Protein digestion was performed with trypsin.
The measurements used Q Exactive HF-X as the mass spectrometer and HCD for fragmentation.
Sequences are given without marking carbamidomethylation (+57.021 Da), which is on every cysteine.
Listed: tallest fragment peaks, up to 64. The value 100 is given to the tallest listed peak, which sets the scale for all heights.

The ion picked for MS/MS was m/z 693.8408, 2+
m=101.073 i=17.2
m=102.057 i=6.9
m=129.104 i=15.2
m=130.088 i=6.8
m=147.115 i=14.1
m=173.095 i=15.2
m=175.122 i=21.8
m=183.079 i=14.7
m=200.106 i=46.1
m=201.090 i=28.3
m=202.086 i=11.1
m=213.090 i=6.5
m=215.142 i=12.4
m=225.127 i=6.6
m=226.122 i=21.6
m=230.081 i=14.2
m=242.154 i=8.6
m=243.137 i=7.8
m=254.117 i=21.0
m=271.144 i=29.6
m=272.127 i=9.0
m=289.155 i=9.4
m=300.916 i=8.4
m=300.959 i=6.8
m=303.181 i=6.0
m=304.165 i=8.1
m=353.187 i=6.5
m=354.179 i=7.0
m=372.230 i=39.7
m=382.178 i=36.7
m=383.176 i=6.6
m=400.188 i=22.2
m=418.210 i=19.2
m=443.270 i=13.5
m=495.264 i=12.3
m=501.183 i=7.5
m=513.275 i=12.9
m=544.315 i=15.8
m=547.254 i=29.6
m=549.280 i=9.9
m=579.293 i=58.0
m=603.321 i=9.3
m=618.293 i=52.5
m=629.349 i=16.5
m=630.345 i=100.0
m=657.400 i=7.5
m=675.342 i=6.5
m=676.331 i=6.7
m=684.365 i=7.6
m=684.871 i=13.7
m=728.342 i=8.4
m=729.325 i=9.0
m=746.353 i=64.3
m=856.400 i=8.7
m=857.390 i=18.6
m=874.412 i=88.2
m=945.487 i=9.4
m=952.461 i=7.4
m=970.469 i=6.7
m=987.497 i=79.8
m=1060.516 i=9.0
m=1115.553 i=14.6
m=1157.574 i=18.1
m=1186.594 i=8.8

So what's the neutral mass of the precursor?
1385.667 Da; that is (m/z − 1.00728) times 2.

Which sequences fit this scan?
- EAAQLQQAENER, probability 0.99

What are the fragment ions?
- Imm-Q, 101.07
- a1, 102.06
- a2, 173.10
- y1, 175.12
- b2-H2O, 183.08
- AQ internal, 200.11
- b2, 201.09
- QL internal, 242.15
- b3-H2O, 254.12
- AAQ internal, 271.14
- b3, 272.13
- y2, 304.17
- b4-H2O, 382.18
- b4, 400.19
- y3, 418.21
- b5-H2O, 495.26
- b5, 513.28
- y4, 547.25
- y9-H2O^2, 549.28
- y5, 618.29
- y6-H2O, 728.34
- y6-NH3, 729.33
- y6, 746.35
- y7-H2O, 856.40
- y7-NH3, 857.39
- y7, 874.41
- y8-NH3, 970.47
- y8, 987.50
- y9, 1115.55
- y10, 1186.59
Likely also present: NDPDCQITAPQK (2+, m/z 693.83): y1 147.12, b2 230.08, y3 372.23, y4 443.27, y5 544.32, y6 657.40, y8 945.49, y9 1060.52, y10 1157.57